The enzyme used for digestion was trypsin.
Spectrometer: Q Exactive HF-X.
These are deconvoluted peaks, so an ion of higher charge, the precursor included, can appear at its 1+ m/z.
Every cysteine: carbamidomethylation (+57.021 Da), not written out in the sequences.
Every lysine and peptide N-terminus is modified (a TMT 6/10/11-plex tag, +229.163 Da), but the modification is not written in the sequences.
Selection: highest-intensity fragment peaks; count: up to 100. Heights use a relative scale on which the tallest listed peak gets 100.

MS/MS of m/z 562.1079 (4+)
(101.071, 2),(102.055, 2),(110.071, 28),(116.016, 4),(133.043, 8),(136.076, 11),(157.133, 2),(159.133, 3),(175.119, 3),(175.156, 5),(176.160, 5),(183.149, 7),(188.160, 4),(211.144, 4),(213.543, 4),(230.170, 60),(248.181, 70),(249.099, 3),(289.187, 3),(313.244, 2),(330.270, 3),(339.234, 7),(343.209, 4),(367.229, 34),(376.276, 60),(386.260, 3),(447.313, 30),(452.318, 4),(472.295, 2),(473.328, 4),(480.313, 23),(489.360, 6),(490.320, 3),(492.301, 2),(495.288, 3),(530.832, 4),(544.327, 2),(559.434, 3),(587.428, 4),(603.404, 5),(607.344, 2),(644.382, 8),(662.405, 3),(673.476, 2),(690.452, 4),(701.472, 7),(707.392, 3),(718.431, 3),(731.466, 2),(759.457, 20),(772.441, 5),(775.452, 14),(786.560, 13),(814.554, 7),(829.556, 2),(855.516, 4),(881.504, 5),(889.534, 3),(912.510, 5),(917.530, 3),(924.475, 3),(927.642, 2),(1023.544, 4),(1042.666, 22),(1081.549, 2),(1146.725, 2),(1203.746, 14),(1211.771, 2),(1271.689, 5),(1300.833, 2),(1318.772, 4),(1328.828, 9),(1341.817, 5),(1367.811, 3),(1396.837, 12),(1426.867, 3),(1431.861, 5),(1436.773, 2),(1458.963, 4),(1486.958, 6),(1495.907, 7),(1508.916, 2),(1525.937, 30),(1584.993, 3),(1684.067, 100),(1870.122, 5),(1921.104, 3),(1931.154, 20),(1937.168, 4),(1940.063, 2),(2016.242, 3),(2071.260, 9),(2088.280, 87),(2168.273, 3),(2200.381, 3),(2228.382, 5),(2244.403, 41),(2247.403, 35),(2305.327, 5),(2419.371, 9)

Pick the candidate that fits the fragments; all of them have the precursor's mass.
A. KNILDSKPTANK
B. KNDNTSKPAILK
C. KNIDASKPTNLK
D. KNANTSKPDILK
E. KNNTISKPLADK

Chosen: A (KNILDSKPTANK). b and y ions that find a matching peak: 14 for A, 6 for B, 9 for C, 6 for D and 5 for E.

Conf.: high
Explained peaks: 230.17 cleaved tag | 376.28 y1 | 490.32 y2 | 544.33 y3-NH3 | 559.43 a1 | 587.43 b1 | 662.41 y4 | 673.48 a2 | 701.47 b2 | 759.46 y5 | 786.56 a3 | 814.55 b3 | 927.64 b4 | 1042.67 b5 | 1203.75 y7 | 1318.77 y8 | 1431.86 y9 | 1458.96 a7 | 1486.96 b7 | 1870.12 b11